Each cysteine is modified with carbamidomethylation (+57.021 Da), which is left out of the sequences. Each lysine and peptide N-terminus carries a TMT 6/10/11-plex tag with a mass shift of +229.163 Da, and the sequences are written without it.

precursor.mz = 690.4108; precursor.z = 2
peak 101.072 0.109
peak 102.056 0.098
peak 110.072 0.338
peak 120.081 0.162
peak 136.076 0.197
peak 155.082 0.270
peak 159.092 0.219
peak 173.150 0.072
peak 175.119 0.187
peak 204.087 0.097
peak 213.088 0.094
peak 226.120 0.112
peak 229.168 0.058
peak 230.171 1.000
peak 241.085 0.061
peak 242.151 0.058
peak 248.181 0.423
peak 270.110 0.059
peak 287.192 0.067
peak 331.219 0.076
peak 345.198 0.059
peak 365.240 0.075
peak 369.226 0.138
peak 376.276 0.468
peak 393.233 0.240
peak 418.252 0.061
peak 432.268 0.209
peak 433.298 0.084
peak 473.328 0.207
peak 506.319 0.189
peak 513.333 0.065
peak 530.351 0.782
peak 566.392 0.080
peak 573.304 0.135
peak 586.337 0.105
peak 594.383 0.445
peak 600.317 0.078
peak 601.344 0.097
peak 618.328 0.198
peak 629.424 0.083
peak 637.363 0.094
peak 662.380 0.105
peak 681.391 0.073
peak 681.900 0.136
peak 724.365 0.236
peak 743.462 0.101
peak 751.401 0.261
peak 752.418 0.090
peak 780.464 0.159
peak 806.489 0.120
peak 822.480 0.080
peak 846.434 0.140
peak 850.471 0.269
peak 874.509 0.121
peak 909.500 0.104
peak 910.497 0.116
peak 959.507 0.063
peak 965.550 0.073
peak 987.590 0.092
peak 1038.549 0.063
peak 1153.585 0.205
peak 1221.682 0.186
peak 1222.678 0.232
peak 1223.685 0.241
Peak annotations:
mz,ion
136.076,immonium Y
230.171,whole tag
365.240,a1
376.276,y1
393.233,b1
433.298,y2
506.319,b2
530.351,y3
629.424,y4
637.363,b3
681.900,parent-NH3++
743.462,y5
751.401,b4
822.480,a5
850.471,b5
874.509,y6
987.590,y7
Suggested sequence: YLMNVPGK [very high, 99%]
PTMs: only the fixed ones; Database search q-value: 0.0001; Neutral mass: 1378.807 Da; Order not shown by the fragments: none

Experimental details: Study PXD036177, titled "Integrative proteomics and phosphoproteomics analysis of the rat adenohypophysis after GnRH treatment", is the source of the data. Origin (species): Rattus norvegicus. Digested with trypsin. Fragmentation was carried out by HCD, with Q Exactive HF as the instrument.